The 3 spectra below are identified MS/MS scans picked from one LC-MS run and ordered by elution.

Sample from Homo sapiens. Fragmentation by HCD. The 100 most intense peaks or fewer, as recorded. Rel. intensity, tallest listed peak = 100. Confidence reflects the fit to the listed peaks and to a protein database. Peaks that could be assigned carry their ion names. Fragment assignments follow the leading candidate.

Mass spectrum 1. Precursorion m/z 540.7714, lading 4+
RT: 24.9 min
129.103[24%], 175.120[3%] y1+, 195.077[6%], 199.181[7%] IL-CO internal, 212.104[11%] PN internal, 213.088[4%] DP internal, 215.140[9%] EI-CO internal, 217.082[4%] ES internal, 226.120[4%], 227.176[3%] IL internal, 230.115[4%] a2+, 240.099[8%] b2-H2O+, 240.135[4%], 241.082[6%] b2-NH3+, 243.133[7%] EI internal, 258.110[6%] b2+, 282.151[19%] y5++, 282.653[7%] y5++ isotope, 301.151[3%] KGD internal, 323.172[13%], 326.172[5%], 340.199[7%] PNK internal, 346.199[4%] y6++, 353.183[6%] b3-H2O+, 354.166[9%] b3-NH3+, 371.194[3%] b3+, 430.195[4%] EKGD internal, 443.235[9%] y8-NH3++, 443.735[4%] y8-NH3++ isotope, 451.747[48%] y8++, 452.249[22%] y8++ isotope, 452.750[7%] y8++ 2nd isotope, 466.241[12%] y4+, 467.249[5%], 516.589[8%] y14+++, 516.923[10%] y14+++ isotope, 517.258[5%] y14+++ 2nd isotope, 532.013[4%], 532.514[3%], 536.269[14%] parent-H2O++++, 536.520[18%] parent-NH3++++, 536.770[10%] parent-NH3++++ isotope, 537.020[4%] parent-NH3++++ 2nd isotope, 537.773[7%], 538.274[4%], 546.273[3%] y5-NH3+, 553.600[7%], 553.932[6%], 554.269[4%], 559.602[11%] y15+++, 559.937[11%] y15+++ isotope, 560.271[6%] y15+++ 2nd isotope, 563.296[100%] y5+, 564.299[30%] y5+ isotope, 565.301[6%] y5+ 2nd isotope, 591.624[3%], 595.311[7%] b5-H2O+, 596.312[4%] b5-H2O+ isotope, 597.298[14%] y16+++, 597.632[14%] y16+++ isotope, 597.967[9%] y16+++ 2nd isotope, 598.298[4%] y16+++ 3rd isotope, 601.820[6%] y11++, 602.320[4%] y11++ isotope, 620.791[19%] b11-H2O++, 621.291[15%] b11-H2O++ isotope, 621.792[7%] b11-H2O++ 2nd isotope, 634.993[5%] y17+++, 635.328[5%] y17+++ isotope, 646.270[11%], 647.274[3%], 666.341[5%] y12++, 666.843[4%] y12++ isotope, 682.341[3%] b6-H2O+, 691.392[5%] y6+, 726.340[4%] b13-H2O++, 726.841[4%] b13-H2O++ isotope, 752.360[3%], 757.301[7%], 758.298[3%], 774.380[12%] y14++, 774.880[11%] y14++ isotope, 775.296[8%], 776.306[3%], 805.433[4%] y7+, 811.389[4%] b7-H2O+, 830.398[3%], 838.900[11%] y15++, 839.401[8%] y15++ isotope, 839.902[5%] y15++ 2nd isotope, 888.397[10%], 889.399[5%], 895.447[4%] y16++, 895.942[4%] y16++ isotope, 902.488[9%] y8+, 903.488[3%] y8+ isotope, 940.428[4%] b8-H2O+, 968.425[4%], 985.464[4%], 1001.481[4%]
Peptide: QEILESEEKGDPNKPSGFR, 0.99

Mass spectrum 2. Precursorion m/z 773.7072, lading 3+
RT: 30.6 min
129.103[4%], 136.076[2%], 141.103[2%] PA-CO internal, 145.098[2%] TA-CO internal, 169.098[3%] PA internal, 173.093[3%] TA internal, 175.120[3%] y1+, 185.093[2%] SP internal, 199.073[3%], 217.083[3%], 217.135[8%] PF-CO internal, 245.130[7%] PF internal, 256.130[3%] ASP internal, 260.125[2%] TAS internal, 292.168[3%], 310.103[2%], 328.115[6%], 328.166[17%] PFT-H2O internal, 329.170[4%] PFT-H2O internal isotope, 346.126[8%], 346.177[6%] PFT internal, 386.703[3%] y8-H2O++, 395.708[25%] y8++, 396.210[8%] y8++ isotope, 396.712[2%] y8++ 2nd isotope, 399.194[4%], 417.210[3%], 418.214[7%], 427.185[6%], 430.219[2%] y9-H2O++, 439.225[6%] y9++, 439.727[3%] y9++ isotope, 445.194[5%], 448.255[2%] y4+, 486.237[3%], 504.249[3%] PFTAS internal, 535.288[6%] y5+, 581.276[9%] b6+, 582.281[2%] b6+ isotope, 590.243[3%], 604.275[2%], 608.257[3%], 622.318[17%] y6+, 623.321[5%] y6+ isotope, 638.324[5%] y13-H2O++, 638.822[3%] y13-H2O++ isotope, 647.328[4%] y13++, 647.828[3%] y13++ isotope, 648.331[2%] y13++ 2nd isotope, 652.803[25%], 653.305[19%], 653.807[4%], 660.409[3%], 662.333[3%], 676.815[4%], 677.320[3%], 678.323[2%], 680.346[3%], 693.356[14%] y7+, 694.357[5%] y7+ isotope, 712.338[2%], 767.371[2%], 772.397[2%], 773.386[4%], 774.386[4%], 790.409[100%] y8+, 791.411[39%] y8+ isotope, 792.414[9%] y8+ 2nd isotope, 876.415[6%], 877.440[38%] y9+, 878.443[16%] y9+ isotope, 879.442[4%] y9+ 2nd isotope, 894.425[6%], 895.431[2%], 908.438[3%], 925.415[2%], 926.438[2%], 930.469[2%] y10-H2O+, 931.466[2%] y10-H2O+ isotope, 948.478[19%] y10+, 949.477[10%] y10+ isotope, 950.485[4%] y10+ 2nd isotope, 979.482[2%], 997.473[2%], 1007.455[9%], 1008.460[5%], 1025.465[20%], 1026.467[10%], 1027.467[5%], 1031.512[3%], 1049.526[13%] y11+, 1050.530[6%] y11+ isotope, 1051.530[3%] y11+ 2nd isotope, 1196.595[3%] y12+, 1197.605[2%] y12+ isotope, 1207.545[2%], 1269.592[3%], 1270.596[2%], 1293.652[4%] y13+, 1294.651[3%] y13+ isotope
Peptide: IGSAHN[Deamidated]RSAMPFTASPASSTTAR, 0.85

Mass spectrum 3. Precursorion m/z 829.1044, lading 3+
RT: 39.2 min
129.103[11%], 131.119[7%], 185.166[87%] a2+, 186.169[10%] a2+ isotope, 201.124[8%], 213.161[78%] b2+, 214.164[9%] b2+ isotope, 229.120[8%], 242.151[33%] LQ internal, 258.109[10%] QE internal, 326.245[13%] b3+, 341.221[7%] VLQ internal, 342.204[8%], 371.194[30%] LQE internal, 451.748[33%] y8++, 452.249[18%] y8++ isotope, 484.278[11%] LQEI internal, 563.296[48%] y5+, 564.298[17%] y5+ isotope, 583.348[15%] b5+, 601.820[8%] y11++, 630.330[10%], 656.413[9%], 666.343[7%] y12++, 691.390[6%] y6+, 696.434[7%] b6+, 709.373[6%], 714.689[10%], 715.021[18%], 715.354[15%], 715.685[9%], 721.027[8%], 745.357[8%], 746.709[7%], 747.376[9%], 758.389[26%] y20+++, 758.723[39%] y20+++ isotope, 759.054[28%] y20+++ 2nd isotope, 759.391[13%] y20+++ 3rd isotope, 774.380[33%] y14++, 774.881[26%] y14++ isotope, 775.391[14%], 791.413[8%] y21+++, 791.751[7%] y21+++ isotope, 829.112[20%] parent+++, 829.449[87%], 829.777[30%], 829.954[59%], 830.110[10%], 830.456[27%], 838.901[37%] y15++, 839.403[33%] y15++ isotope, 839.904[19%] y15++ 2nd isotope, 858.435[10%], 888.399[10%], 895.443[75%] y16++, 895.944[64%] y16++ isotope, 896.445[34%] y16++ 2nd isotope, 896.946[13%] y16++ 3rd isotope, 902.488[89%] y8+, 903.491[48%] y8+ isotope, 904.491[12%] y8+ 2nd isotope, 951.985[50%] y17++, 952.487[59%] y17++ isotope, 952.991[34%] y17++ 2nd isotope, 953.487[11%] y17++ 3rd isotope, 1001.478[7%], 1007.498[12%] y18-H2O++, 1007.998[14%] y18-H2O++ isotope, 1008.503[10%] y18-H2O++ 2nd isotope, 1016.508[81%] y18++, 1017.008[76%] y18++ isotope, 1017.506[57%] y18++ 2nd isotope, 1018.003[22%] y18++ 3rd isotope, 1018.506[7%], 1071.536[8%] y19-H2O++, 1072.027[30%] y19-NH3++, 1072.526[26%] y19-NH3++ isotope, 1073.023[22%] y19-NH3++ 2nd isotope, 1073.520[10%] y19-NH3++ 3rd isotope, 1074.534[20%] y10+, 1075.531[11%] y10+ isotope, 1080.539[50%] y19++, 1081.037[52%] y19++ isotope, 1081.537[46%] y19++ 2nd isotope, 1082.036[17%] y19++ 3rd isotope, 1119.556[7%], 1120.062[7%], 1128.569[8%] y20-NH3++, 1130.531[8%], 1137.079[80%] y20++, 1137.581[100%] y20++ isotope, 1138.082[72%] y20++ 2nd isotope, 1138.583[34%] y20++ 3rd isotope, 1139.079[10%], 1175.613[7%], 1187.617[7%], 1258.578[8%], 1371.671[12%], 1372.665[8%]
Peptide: LVLQEILESEEKGDPNKPSGFR, 0.99